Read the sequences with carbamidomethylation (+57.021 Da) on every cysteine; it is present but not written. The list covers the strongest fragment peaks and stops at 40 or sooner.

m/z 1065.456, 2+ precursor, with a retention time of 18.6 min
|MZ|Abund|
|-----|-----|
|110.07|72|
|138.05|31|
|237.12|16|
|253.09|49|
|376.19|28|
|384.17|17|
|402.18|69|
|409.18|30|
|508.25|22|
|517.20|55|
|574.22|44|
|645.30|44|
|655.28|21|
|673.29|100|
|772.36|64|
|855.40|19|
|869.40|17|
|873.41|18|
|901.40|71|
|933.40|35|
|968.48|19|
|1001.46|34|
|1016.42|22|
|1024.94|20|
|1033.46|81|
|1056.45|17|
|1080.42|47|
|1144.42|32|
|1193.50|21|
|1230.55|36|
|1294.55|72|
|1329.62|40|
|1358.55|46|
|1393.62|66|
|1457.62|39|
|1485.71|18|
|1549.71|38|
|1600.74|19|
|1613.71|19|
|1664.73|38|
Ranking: {"TYHDGVVTINM[Oxidation]M[Oxidation]CAESNR": "secure"}
Calculated mass: 2128.8976 Da; Bonds covered: 9 of 17; From protein: Complement factor D (Cfd, P03953); Protein positions: 184-201; Organism: Mus musculus; Precursor neutral mass: 2128.897 Da; Residues the ladder does not order: T1-Y2, N10-E15, S16-R18
Peak identities: b6 673.29, prec-CH4SO(2+) 1033.46, imm(H) 110.07, y11-CH4SO 1294.55, y16-CH4SO(2+) 901.40, b3 402.18, y12-CH4SO 1393.62, b7 772.36, b4 517.20, internal-HD 253.09, y9-CH4SO 1080.42, y11 1358.55, a6 645.30, b5 574.22, y12 1457.62, y14-CH4SO 1549.71, y15-CH4SO 1664.73, b11-NH3 1230.55, y16(2+) 933.40, y9 1144.42, internal-HDGV 409.18, y3 376.19, b6-H2O 655.28, y10-CH4SO 1193.50, b8-H2O 855.40, y14 1613.71, b9-H2O 968.48, b8 873.41, prec-H2O(2+) 1056.45, b3-H2O 384.17, a2 237.12

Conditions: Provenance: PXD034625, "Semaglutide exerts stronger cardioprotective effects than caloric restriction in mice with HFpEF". Sampled organism(s): Mus musculus. Sample conditions: material: blood plasma. Protein cleavage by trypsin. Fragmentation: HCD.